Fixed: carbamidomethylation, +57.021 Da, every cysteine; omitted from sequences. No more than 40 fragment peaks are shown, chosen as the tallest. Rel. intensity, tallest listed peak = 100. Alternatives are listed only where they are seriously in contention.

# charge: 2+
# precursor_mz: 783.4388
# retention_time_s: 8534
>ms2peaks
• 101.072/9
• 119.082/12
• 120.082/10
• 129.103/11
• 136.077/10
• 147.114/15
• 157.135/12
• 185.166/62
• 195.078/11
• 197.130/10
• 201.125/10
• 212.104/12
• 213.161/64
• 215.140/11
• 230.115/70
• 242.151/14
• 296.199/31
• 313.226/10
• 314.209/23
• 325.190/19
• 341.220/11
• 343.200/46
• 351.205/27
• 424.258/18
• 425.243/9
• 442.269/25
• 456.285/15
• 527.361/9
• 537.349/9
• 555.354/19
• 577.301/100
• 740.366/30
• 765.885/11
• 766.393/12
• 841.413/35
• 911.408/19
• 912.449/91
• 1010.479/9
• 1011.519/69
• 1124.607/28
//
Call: VLTQLVATYPQ(deam)GFK
Posterior probability: 99%
Mods: deamidation on Q11
Formula: C74H116N16O21
Matched intensity: 89%
Species: Homo sapiens
Measured neutral mass: 1564.863 Da
Stretches of unproven order: V1-L2, P10-Q11, G12-F13
Fragment matches: y1 = 147.114; y3 = 351.205; y5 = 577.301; y6 = 740.366; y7 = 841.413; y8 = 912.449; y9 = 1011.519; y10 = 1124.607; b2 = 213.161; b3 = 314.209; b4 = 442.269; b5 = 555.354; y1-H2O = 129.103; b3-H2O = 296.199; b4-H2O = 424.258; b4-NH3 = 425.243; a2 = 185.166; a5 = 527.361; int(LT-H2O) = 197.130; int(TQ-H2O) = 212.104; int(LT) = 215.140; int(TQ) = 230.115; int(QL) = 242.151; int(LTQ-H2O) = 325.190; int(QLV) = 341.220; int(LTQ) = 343.200; int(LTQL) = 456.285; immonium Q = 101.072; immonium F = 120.082; immonium Y = 136.077

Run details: Derived from Homo sapiens. The digest was prepared with trypsin. Fragmentation technique: HCD.